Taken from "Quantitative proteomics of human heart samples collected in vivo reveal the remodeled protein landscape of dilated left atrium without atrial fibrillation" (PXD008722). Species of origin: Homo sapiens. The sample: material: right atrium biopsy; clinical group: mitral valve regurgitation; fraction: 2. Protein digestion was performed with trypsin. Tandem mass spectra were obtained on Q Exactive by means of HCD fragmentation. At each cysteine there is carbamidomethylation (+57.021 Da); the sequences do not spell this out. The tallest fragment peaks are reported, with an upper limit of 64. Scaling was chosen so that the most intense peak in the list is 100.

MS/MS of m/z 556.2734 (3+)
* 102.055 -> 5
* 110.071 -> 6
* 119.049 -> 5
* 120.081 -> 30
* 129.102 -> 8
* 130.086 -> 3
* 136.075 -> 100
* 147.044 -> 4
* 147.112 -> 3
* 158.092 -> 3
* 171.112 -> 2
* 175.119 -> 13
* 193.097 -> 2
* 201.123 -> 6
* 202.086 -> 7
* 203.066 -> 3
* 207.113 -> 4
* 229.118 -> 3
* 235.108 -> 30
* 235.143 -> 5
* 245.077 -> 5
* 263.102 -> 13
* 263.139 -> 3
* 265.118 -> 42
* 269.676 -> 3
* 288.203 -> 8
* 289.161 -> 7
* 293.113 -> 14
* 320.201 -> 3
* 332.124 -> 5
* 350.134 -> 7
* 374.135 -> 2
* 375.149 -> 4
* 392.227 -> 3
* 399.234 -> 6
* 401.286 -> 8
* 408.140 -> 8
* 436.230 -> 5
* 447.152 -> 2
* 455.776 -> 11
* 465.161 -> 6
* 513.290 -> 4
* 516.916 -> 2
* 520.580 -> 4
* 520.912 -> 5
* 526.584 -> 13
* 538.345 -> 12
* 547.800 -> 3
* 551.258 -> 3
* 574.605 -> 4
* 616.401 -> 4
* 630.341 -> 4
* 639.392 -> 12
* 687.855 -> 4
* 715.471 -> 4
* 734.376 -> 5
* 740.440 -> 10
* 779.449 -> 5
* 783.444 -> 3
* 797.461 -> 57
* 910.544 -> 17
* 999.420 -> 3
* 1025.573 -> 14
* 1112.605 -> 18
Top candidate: YEDFSN[Deamidated]LGTTHLLR 0.99
Mods: deamidation on N6
Molecular formula: C74H111N19O25
Monoisotopic mass: 1665.7999 Da
Precursor mass error: -0.9 ppm
Share of listed intensity explained: 82%
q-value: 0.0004
Organism: Homo sapiens
Neutral mass: 1665.798 Da
Residues the ladder does not order: Y1-E2
Peak identities: Y immonium at 136.075; y7 at 797.461; a2 at 265.118; F immonium at 120.081; int. FS at 235.108; y10 at 1112.605; y8 at 910.544; y9 at 1025.573; b2 at 293.113; y1 at 175.119; int. DF at 263.102; y4 at 538.345; y5 at 639.392; y8²⁺ at 455.776; y6 at 740.440; y2 at 288.203; b3 at 408.140; y3 at 401.286; int. DFS at 350.134; y7²⁺ at 399.234; int. DFSN[Deamidated] at 465.161; H immonium at 110.071; int. N[Deamidated]L-CO at 201.123; int. ED at 245.077; int. DFS-H2O at 332.124; y7-H2O at 779.449; E immonium at 102.055; y11²⁺ at 630.341; y9²⁺ at 513.290; y12²⁺ at 687.855; int. FS-CO at 207.113; y10-H2O²⁺ at 547.800; int. SN[Deamidated] at 203.066; y4²⁺ at 269.676; y1-NH3 at 158.092; y5²⁺ at 320.201; int. N[Deamidated]L at 229.118; int. LG at 171.112